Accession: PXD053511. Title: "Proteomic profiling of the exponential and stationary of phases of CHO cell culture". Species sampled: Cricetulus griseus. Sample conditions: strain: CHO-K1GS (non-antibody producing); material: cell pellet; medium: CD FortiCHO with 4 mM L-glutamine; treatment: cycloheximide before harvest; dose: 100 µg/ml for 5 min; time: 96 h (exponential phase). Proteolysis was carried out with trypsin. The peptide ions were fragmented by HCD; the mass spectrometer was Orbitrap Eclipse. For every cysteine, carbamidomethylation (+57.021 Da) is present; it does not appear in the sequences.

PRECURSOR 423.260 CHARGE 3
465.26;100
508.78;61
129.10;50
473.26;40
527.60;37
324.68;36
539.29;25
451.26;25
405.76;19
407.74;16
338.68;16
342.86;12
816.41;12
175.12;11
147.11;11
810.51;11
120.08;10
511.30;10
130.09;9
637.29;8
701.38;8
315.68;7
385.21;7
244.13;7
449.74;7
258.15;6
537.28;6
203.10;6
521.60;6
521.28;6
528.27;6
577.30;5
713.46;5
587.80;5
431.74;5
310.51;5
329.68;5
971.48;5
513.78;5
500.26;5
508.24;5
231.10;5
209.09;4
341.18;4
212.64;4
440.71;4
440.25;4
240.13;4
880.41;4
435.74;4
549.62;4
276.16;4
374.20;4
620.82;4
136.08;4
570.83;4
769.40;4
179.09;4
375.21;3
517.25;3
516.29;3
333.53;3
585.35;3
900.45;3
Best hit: VKTEPPVKLEK
Confidence: 0.90
Other possibilities: nothing close
Formula: C58H102N14O17
Monoisotopic mass: 1266.7547 Da
Matched intensity: 17%
Bonds covered: 4 of 10
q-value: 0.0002
Order taken from the database: V1-E4, P6-L9
Fragment ions:
* 129.10 = y1-18
* 130.09 = y1-17
* 147.11 = y1
* 258.15 = y2-18
* 276.16 = y2
* 405.76 = y7^2
* 440.25 = b4-18
* 713.46 = y6
* 810.51 = y7